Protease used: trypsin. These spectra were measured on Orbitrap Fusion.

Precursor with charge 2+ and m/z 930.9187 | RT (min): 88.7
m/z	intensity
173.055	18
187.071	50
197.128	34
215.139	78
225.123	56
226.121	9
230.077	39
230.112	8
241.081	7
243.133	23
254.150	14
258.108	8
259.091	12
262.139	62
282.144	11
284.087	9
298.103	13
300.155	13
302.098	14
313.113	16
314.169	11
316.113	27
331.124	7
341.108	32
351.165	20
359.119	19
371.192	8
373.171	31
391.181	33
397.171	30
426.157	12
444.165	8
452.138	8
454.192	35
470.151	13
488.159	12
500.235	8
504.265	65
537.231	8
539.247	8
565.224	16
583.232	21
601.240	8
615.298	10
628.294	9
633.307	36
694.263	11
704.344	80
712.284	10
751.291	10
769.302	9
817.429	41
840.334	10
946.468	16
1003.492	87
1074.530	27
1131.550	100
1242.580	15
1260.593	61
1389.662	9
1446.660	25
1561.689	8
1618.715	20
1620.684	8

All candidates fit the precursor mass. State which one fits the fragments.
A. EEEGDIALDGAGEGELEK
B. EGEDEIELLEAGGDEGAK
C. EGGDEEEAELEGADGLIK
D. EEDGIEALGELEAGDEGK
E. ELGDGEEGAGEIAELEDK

E, peptide ELGDGEEGAGEIAELEDK.

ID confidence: very strong
Peak identities: [(173.06, "internal GD"), (187.07, "internal GE"), (215.14, "a2"), (225.12, "b2-H2O"), (230.08, "internal GDG"), (241.08, "internal EE-H2O"), (243.13, "b2"), (258.11, "internal EGA"), (259.09, "internal EE"), (262.14, "y2"), (282.14, "b3-H2O"), (284.09, "internal DGE-H2O"), (298.10, "internal GEE-H2O"), (300.16, "b3"), (302.10, "internal DGE"), (314.17, "internal EIA"), (316.11, "internal GEE"), (359.12, "internal GDGE"), (371.19, "internal AGEI"), (373.17, "y3-H2O"), (391.18, "y3"), (397.17, "b4-H2O"), (454.19, "b5-H2O"), (504.27, "y4"), (583.23, "b6-H2O"), (601.24, "b6"), (615.30, "y5-H2O"), (633.31, "y5"), (704.34, "y6"), (712.28, "b7-H2O"), (769.30, "b8-H2O"), (817.43, "y7"), (840.33, "b9-H2O"), (946.47, "y8"), (1003.49, "y9"), (1074.53, "y10"), (1131.55, "y11"), (1242.58, "y12-H2O"), (1260.59, "y12"), (1446.66, "y14"), (1561.69, "y15"), (1618.72, "y16")]